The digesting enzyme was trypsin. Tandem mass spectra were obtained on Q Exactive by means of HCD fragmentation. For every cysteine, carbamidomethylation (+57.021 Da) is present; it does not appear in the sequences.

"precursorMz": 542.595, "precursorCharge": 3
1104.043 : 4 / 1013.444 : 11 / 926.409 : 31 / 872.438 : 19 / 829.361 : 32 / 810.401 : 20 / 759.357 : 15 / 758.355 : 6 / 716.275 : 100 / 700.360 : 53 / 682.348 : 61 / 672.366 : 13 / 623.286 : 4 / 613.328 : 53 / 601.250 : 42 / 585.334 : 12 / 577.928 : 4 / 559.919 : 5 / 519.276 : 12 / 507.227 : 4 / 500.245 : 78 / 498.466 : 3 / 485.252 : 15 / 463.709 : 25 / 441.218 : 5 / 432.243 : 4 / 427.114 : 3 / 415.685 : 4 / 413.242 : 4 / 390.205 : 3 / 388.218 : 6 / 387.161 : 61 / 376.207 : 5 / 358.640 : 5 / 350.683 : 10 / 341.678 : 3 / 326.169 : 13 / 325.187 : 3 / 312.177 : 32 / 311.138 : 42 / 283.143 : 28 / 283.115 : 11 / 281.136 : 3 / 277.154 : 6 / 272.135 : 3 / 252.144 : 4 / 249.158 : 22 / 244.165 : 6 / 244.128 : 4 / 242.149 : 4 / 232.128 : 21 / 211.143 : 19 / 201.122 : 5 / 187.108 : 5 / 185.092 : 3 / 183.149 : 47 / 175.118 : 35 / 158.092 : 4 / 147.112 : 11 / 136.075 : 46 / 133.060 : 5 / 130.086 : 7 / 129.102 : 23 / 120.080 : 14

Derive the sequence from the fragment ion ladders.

The neutral mass of the precursor (m/z 542.595, 3+) is 1624.763 Da.

From a start of water plus a proton (19.018), the y ions read from the C-terminal end:
y1 175.118: +156.100 = R
y2 312.177: +137.059 = H
y3 441.218: +129.041 = E
y4 601.250: +160.032 = C(+57.02)
y5 716.275: +115.025 = D
y6 829.361: +113.086 = L/I
y7 926.409: +97.048 = P
y8 1013.444: +87.035 = S
Last y ion to MH+: 612.33 = a gap that this step does not resolve

Stepping through the b ions from the N-terminus, beginning from a proton (1.007):
b2 272.135: +271.128 = a gap that fits D + R (order open)
b3 387.161: +115.026 = D
b4 500.245: +113.084 = L/I
b5 613.328: +113.083 = L/I
b6 700.360: +87.032 = S

From these steps alone: <gap 271.128>DLLSPLDCEHR. Leu and Ile weigh the same, so both are written L.

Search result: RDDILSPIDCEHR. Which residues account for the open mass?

RD accounts for the 271.128 gap (calc. 271.128).
Calculated mass 1624.763 Da; observed 1624.763 Da.

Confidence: 99%
Assignments:
175.118 y_1
312.177 y_2
441.218 y_3
601.250 y_4
716.275 y_5
358.640 y_5²⁺
829.361 y_6
926.409 y_7
463.709 y_7²⁺
1013.444 y_8
507.227 y_8²⁺
272.135 b_2
387.161 b_3
500.245 b_4
613.328 b_5
700.360 b_6
350.683 b_6²⁺
158.092 y_1-NH3
682.348 b_6-H2O
341.678 b_6-H2O²⁺
390.205 b_7-H2O²⁺
585.334 a_5
672.366 a_6
183.149 internal PI-CO
185.092 internal SP
201.122 internal LS
211.143 internal PI
326.169 internal PID